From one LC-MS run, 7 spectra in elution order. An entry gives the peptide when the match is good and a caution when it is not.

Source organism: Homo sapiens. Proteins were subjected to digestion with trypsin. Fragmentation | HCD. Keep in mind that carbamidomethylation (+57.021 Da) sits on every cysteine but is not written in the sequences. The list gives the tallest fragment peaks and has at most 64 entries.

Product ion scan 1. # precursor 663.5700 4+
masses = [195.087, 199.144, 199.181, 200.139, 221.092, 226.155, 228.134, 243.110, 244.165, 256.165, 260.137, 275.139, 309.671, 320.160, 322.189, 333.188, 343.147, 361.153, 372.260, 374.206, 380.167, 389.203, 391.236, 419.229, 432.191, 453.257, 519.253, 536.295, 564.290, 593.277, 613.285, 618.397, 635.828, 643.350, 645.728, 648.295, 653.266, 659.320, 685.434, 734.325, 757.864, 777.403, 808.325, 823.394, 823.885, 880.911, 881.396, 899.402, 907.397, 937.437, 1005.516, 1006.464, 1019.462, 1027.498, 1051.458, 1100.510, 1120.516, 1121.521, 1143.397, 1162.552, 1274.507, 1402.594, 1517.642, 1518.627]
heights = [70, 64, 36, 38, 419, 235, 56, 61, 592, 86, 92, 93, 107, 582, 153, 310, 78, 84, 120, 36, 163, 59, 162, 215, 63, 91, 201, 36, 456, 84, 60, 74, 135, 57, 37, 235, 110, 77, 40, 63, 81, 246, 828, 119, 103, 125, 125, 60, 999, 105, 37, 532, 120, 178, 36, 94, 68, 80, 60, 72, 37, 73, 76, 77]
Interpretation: LAHGGQVNLDMEDHRDEDFVKPK at M+1
Probability correct: 90%
Alternative assignments: none in contention
Chemical formula: C113H176N34O38S
Share of listed intensity explained: 28%
Cleavages seen: 10 of 22
Protein's organism: Homo sapiens
Assignments: 226.155 y2-H2O, 243.110 int GGQ, 244.165 y2, 322.189 b3, 372.260 y3, 380.167 int HGGQ, 389.203 b8++, 536.295 a6, 564.290 b6, 618.397 y5, 635.828 y10++, 757.864 y12++, 777.403 b8, 823.394 y13++, 880.911 y14++, 937.437 y15++, 1005.516 b10

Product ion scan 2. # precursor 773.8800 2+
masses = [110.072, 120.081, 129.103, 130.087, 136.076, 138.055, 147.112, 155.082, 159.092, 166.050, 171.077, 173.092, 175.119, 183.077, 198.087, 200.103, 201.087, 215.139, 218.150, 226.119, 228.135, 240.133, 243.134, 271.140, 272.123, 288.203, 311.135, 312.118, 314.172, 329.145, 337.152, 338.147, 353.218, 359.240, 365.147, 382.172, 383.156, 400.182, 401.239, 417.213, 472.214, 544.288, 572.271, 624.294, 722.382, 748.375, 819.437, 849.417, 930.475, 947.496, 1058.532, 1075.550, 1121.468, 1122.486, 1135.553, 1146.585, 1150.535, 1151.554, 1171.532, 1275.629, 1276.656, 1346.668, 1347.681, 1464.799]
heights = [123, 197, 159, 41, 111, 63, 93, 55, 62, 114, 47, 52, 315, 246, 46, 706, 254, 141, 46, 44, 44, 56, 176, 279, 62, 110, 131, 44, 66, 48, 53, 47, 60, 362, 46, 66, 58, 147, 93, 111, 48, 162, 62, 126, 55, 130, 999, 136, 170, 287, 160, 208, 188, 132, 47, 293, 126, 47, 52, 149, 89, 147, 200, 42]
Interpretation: AQAEAQQPTFDALR at M+1
Probability correct: 90%
Alternative assignments: none in contention
Chemical formula: C66H104N20O23
Share of listed intensity explained: 64%
Cleavages seen: 10 of 13
Protein's organism: Homo sapiens
Assignments: 120.081 Imm-F, 173.092 int AE-CO, 175.119 y1, 183.077 b2-NH3, 200.103 b2, 201.087 int AE, 226.119 int QP, 271.140 b3, 272.123 int AEA, 288.203 y2, 311.135 int QAE-H2O, 329.145 int QAE, 359.240 y3, 382.172 b4-H2O, 383.156 b4-NH3, 400.182 b4, 722.382 y6, 819.437 y7, 930.475 y8-NH3, 947.496 y8, 1058.532 y9-NH3, 1075.550 y9, 1146.585 y10, 1275.629 y11, 1346.668 y12, 1347.681 y12 13C

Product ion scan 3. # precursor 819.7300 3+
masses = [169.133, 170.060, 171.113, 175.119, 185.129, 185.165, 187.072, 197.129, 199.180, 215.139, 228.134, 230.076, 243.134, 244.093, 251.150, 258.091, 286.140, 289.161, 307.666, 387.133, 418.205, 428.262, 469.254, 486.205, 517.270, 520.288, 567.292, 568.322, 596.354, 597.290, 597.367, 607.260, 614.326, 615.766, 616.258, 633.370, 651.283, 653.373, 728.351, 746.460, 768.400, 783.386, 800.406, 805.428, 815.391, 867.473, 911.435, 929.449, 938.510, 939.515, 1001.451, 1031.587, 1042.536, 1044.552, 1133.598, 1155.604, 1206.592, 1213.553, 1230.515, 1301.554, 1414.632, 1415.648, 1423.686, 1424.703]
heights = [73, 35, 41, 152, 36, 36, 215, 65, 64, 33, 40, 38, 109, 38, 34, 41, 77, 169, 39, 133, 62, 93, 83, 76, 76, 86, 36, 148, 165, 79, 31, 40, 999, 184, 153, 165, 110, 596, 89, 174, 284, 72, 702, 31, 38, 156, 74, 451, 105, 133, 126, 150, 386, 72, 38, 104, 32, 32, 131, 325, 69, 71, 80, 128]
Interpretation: LAFHVCSGENDAILEWPVENR at M+1
Probability correct: 90%
Alternative assignments: none in contention
Chemical formula: C108H162N30O34S
Share of listed intensity explained: 61%
Cleavages seen: 16 of 20
Protein's organism: Homo sapiens
Assignments: 169.133 int PV-CO, 175.119 y1, 185.129 b2, 187.072 int GE, 197.129 int PV, 215.139 int LE-CO, 230.076 int ND, 243.134 int LE, 244.093 int EN, 289.161 y2, 307.666 y5++, 418.205 y3, 469.254 b4, 517.270 y4, 568.322 b5, 597.290 y5-NH3, 607.260 b11-NH3++, 614.326 y5, 615.766 b11++, 651.283 b12++, 728.351 b6, 783.386 y6-NH3, 800.406 y6, 815.391 b7, 911.435 y7-H2O, 929.449 y7, 1001.451 b9, 1042.536 y8, 1155.604 y9, 1230.515 b11, 1301.554 b12, 1414.632 b13

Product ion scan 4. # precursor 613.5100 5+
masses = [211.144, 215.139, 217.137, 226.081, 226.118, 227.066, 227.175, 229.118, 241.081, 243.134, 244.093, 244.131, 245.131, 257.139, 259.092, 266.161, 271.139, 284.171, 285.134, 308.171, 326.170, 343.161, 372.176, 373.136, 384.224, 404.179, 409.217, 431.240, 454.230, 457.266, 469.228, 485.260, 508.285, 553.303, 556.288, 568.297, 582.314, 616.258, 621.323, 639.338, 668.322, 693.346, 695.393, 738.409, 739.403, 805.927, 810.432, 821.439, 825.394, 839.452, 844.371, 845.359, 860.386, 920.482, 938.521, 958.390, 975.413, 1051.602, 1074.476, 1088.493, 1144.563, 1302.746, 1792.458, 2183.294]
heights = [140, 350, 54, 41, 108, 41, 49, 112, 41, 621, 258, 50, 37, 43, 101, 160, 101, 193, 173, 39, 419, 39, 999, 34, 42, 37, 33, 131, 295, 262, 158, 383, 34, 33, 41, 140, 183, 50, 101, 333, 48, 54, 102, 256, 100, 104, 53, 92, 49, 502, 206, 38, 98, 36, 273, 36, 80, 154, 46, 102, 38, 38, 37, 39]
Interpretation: IEEIPLDQVDIDKEN(deam)EMLVTVAHFHK
Probability correct: 70%
Alternative assignments: IEEIPLDQ(deam)VDIDKENEMLVTVAHFHK (confidence 15%); IEEIPLDQVDIDKENEMLVTVAHFHK at M+1 (confidence 15%)
Protein's organism: Homo sapiens
Assignments, taking the likeliest candidate: 211.144 int IP, 215.139 a2, 217.137 int ML-CO, 229.118 int LD, 241.081 int EE-H2O, 243.134 b2, 244.093 int DQ, 244.131 int DK, 245.131 int ML, 257.139 int HF-CO, 259.092 int EE, 266.161 y2-H2O, 284.171 y2, 285.134 int HF, 308.171 int VAH, 326.170 int PLD, 343.161 int DQV, 372.176 b3, 409.217 int TVAH, 431.240 y3, 454.230 int PLDQ, 457.266 a4, 469.228 int EEIP, 485.260 b4, 568.297 y4, 582.314 b5, 639.338 y5, 668.322 int PLDQVD, 695.393 b6, 738.409 y6, 810.432 b7, 821.439 y7-H2O, 839.452 y7, 938.521 y8, 1051.602 y9

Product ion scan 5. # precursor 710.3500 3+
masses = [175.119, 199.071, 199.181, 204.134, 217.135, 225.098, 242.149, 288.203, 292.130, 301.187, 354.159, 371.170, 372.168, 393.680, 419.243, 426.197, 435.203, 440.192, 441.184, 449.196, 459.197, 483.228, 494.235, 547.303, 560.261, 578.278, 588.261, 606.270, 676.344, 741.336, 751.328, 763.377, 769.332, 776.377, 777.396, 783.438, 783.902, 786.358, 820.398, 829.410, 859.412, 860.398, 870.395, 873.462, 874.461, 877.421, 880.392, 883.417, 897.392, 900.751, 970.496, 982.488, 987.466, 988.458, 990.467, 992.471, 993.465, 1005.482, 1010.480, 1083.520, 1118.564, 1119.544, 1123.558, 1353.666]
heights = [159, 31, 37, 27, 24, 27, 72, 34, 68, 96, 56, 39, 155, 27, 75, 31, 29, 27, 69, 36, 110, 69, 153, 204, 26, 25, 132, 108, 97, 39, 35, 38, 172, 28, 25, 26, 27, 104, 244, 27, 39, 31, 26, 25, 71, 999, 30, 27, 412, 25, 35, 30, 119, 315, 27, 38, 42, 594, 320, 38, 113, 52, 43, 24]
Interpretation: SFHSFYQLLQGGSEQMLR at M+1
Probability correct: 90%
Alternative assignments: none in contention
Chemical formula: C95H142N26O28S
Share of listed intensity explained: 82%
Cleavages seen: 15 of 17
Protein's organism: Homo sapiens
Assignments: 175.119 y1, 225.098 int HS, 242.149 int QL, 288.203 y2, 292.130 int YQ, 354.159 b3-H2O, 372.168 b3, 419.243 y3, 440.192 b7-H2O++, 441.184 b4-H2O, 449.196 b7++, 459.197 b4, 494.235 y9-H2O++, 547.303 y4, 588.261 b5-H2O, 606.270 b5, 676.344 y5, 741.336 a6, 751.328 b6-H2O, 763.377 y6, 769.332 b6, 820.398 y7, 859.412 y8-H2O, 860.398 y8-NH3, 877.421 y8, 897.392 b7, 987.466 y9-H2O, 988.458 y9-NH3, 992.471 b8-H2O, 1005.482 y9, 1010.480 b8, 1118.564 y10, 1123.558 b9

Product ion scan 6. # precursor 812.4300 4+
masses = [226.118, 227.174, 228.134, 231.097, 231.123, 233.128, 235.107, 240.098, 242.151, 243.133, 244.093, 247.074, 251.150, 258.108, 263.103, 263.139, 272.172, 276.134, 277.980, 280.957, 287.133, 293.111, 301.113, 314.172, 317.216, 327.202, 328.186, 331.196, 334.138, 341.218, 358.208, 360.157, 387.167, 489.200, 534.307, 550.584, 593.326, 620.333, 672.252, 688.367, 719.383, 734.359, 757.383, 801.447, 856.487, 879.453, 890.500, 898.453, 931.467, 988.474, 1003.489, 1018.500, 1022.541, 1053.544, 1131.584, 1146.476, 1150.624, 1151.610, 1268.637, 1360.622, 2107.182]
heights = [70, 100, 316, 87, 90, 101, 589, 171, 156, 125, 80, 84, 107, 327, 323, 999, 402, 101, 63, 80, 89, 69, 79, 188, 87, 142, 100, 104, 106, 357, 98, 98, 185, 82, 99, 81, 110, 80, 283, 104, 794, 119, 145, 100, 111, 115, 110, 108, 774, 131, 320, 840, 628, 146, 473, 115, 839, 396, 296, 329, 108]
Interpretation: LAEQFVLLNLVYETTDKHLSPDGQYVPR at M+1
Probability correct: 85%
Alternative assignments: something unlisted (confidence 15%)
Chemical formula: C148H229N37O45
Share of listed intensity explained: 36%
Cleavages seen: 11 of 27
Protein's organism: Homo sapiens
Assignments: 272.172 y2, 301.113 int DGQ, 314.172 b3, 327.202 int NLV, 341.218 int LLN, 534.307 y4, 688.367 b6, 719.383 y6, 801.447 b7, 931.467 y8, 1003.489 y17++, 1018.500 y9, 1131.584 y10, 1268.637 y11

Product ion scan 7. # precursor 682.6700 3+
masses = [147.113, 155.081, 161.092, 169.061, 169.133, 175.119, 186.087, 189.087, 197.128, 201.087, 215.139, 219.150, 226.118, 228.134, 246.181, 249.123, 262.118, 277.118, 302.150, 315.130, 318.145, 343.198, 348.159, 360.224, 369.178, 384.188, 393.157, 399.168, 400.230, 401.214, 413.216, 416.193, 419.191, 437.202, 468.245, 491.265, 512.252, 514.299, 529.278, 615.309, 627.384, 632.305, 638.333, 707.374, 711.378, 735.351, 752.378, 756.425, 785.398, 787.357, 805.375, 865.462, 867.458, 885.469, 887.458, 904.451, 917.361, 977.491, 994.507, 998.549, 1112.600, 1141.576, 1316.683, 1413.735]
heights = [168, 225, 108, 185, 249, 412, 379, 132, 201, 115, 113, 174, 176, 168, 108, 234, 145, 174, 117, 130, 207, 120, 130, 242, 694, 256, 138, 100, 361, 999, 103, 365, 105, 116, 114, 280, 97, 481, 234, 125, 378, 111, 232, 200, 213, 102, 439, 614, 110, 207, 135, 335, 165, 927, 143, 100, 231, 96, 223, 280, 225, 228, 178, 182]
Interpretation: GQEAFVPGFNIEELLPER at M+1
Probability correct: 90%
Alternative assignments: none in contention
Chemical formula: C93H141N23O29
Share of listed intensity explained: 56%
Cleavages seen: 13 of 17
Protein's organism: Homo sapiens
Assignments: 155.081 int PG, 169.061 b2-NH3, 169.133 int VP-CO, 175.119 y1, 186.087 b2, 197.128 int VP, 201.087 int EA, 228.134 int NI, 262.118 int FN, 302.150 int PGF, 315.130 b3, 384.188 y3-NH3, 401.214 y3, 416.193 int PGFN, 491.265 y8-NH3++, 514.299 y4, 529.278 int PGFNI, 627.384 y5, 632.305 b6, 707.374 y12++, 756.425 y6, 867.458 y7-H2O, 885.469 y7, 994.507 y17++, 998.549 y8, 1112.600 y9, 1316.683 y11, 1413.735 y12